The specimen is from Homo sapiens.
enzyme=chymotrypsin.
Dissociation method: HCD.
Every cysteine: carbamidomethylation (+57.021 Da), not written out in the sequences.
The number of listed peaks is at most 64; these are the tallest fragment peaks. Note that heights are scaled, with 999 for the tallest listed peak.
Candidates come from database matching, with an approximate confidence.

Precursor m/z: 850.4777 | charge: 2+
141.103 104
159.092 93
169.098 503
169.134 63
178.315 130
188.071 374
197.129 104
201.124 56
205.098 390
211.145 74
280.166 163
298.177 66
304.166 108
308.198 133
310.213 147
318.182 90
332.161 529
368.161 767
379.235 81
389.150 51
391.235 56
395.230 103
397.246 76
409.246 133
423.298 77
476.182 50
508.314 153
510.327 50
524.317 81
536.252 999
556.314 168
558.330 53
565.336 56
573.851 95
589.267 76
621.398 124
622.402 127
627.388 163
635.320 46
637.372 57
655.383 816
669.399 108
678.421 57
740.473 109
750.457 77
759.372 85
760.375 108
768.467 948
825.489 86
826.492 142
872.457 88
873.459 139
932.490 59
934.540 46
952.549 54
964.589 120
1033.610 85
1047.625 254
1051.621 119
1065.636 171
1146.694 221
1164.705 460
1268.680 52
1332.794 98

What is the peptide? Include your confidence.
* IPPLTFVPVTVPAYW 98%

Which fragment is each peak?
* 536.252 = y4
* 768.467 = b7
* 655.383 = internal PPLTFV
* 368.161 = y2
* 332.161 = internal PAY
* 169.098 = internal PA
* 1164.705 = b11
* 205.098 = y1
* 1047.625 = b10-H2O
* 1146.694 = b11-H2O
* 1065.636 = b10
* 556.314 = internal PPLTF
* 280.166 = internal PVT-H2O
* 308.198 = b3
* 409.246 = internal PPLT
* 964.589 = b9
* 740.473 = a7
* 669.399 = b6
* 141.103 = internal PA-CO
* 197.129 = internal VP
* 1332.794 = b13
* 159.092 = immonium W
* 750.457 = b7-H2O
* 397.246 = internal VPVT
* 211.145 = b2
* 298.177 = internal PVT
* 169.134 = internal VP-CO
* 932.490 = y8
* 565.336 = internal PVTVPA
* 201.124 = internal VT
* 558.330 = internal PLTFV
* 635.320 = y5

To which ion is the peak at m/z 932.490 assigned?
m/z 932.490 is assigned as y8, that is, the last 8 residues (PVTVPAYW), charge 1+.

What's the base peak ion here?
What appears at m/z 536.252 is y4, namely the last 4 residues (PAYW), charge 1+.

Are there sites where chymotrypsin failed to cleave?
Number missed: 3, directly after L4, F6 and Y14.

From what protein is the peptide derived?
Napsin-A (NAPSA, O96009), residues 244 to 258.